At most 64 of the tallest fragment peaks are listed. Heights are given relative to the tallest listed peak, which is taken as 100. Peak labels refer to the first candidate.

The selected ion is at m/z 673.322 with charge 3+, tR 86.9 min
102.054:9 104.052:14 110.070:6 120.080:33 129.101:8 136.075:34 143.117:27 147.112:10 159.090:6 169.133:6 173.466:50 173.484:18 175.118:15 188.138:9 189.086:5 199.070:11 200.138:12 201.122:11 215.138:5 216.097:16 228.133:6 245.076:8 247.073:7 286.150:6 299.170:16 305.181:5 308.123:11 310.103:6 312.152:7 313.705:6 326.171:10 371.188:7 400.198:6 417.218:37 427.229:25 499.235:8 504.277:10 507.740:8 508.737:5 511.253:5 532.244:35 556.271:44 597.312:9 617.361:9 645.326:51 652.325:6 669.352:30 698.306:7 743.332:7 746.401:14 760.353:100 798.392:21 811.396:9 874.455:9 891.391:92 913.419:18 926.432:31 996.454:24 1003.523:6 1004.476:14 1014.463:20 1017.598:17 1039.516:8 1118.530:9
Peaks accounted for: y1 +R 175.118, y3 +NQ 417.218, y4 +D 532.244, y5 +L 645.326, y6 +D 760.353, y7 +M 891.391, y8 +L 1004.476, b2 +(cam)-LQ 299.170, b3 +Q 427.229, b4 +E 556.271, b5 +L 669.352, b6 +E 798.392, b7 +D 913.419, b8 +T 1014.463, y2-NH3 286.150, y6-NH3 743.332, b5-NH3 652.325, b8-H2O 996.454, a1 143.117, int(TL) 215.138, int(ED) 245.076, int(MD) 247.073, int(QEL) 371.188, imm. E 102.054, imm. M 104.052
Best hit: (cam)-LQQELEDTLMDLDNQR (prob. 0.70)
Neutral mass: 2016.944 Da

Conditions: The sample material stems from Labeo rohita. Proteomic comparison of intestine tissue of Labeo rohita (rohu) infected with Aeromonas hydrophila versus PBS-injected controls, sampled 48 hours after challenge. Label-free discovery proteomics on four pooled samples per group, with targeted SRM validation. Sample details: material: intestine tissue; treatment: vehicle (PBS injection); time: 48 hours post infection. Enzyme: trypsin. Acquired on Orbitrap Fusion with HCD.